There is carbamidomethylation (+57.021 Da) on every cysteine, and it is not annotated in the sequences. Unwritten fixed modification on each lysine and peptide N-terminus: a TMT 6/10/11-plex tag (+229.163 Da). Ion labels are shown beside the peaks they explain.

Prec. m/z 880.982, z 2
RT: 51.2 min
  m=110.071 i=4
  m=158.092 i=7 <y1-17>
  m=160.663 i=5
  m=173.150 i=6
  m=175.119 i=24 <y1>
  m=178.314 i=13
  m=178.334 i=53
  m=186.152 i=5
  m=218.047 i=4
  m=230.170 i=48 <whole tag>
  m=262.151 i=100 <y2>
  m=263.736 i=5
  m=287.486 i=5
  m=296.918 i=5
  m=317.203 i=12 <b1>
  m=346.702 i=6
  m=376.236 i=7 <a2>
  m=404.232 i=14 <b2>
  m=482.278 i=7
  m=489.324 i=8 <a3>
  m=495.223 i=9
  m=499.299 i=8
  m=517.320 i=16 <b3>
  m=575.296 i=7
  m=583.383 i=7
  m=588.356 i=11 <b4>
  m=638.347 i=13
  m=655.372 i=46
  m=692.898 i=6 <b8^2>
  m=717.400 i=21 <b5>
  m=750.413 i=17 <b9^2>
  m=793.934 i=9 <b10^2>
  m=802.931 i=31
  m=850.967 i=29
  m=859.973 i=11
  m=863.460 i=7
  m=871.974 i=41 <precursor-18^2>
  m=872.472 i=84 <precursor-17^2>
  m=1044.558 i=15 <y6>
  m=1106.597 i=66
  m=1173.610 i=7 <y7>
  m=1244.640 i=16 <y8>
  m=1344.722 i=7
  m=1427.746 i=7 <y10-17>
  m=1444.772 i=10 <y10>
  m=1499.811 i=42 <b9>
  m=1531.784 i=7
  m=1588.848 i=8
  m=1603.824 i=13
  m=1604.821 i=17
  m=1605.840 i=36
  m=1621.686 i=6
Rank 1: SSLAEYFKDSR - almost certain
PTMs: only the fixed ones
Elemental formula: C73[13C]8H127N17[15N]2O24
Calculated mass: 1759.9510 Da
Protein: Nuclear RNA export factor 1 (NXF1, Q9UBU9)
Residues: 430-440
Precursor neutral mass: 1759.949 Da

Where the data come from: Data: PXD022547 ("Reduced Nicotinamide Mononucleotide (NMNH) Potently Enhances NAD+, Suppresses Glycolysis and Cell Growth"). Biological source: Homo sapiens. The peptides come from proteins digested with trypsin. The peptide ions were fragmented by HCD; the mass spectrometer was Orbitrap Fusion Lumos.